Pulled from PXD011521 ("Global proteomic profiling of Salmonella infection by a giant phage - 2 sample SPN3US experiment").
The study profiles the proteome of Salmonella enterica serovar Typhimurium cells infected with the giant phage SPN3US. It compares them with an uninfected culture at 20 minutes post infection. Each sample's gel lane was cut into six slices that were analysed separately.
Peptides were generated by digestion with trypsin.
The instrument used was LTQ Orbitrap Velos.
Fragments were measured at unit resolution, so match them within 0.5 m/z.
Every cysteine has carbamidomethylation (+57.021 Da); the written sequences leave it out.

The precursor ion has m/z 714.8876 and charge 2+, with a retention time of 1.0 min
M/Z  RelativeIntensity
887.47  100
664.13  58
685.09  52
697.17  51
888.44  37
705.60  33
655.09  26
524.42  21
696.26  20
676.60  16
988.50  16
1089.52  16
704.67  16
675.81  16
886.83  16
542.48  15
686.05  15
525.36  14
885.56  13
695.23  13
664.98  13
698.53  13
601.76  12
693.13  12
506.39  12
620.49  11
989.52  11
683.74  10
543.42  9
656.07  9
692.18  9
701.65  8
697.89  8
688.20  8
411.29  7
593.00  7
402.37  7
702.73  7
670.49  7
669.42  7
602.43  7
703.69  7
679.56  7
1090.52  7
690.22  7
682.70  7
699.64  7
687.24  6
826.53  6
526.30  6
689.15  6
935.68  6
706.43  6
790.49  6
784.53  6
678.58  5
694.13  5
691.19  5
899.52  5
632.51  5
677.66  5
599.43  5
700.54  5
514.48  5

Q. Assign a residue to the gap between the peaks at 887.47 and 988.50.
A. The gap amounts to 101.03; the matching residue is threonine (T) at residue mass 101.05.

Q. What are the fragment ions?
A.
| m/z | ion |
|---|---|
| 790.49 | y8 |
| 887.47 | y9 +P |
| 988.50 | y10 +T |
| 1089.52 | y11 +T |
| 601.76 | y12++ +L |
| 542.48 | b5 |
| 524.42 | b5-H2O |
| 514.48 | a5 |
| 705.60 | prec-H2O++ |
| 888.44 | y9 isotope |
| 989.52 | y10 isotope |
| 1090.52 | y11 isotope |

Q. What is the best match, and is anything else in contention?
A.
  LLLTTPGIDADSGR (confident, 99%)

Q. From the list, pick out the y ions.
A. y8, y9, y10, y11 and y12.

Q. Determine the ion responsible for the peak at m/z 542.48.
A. Peak at m/z 542.48, assigned b5: the first 5 residues (LLLTT), charge 1+.

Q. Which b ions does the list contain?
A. b5.